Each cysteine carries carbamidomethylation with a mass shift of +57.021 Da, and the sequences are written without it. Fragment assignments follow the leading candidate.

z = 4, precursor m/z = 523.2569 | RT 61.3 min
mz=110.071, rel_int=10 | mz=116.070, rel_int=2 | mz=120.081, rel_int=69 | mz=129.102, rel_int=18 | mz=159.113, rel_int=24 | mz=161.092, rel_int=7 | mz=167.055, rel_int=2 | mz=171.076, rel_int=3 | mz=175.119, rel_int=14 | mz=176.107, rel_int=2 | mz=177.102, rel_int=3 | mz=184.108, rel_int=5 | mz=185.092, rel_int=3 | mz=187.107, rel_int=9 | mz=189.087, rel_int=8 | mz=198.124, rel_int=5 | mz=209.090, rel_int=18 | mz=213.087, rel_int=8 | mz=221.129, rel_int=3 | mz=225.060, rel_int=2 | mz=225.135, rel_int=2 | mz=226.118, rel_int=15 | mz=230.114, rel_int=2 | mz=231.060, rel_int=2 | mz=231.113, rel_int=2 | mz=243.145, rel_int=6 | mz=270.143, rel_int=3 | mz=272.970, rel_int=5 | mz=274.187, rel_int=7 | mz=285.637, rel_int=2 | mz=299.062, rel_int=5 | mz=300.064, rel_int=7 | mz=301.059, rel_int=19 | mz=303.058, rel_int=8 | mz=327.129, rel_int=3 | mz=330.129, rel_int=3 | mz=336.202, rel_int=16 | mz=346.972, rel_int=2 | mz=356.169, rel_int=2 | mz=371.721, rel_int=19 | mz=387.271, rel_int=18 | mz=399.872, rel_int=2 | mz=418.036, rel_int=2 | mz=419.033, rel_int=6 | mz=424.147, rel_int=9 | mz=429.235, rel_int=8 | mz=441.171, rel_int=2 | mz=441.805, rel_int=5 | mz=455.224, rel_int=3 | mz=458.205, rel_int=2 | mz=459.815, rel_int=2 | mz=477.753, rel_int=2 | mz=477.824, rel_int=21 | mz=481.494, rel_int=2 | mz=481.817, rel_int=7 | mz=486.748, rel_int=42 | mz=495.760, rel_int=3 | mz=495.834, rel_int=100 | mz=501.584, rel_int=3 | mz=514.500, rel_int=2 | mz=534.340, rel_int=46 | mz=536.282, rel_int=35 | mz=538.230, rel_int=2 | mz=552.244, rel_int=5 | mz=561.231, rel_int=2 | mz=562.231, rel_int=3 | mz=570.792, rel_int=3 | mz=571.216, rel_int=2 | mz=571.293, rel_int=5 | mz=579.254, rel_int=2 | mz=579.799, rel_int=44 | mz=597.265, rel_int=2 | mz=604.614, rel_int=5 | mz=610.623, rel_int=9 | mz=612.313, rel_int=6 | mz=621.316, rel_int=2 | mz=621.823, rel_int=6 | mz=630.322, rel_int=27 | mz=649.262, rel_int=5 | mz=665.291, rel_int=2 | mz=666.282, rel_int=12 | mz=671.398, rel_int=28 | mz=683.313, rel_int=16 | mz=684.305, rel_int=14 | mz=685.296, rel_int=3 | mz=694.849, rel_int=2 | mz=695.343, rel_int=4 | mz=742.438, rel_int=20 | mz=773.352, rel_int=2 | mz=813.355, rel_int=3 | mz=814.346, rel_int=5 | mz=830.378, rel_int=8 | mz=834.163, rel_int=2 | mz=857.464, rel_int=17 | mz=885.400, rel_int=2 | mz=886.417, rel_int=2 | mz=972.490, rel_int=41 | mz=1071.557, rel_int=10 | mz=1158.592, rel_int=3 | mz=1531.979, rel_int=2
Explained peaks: y1 (175.119), y2 (274.187), y3 (387.271), y4 (534.340), y5 (671.398), y5²⁺ (336.202), y6 (742.438), y6²⁺ (371.721), y7 (857.464), y7²⁺ (429.235), y8 (972.490), y8²⁺ (486.748), y9 (1071.557), y9²⁺ (536.282), y10 (1158.592), y10²⁺ (579.799), y11²⁺ (630.322), b2 (243.145), b4 (455.224), b7 (683.313), b8 (830.378), y10-H2O²⁺ (570.792), y11-H2O²⁺ (621.316), y12-H2O²⁺ (694.849), y12-NH3²⁺ (695.343), b2-H2O (225.135), b2-NH3 (226.118), b5-NH3 (552.244), b7-NH3 (666.282), b8-NH3 (813.355), internal SV-CO (159.113), internal TS-CO (161.092), internal TS-H2O (171.076), internal PD-CO (185.092), internal SV (187.107), internal TS (189.087), internal PD (213.087), internal DD (231.060), internal PDN (327.129), internal VDD (330.129), internal AHF (356.169), internal PDNGG (441.171), immonium H (110.071), immonium F (120.081), y10-H2O²⁺ 13C (571.293)
Likeliest peptide: NKPDNGGFTSVDDAHFLVR with an M+1 precursor [0.90]
Mods: none
Elemental formula: C91H137N27O30
Matched intensity: 64%
Bond coverage: 14 of 18
Precursor neutral mass: 2088.998 Da (M+1 peak)

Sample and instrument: This one is from Homo sapiens. The proteins were cleaved with trypsin. Precursor fragmentation: HCD.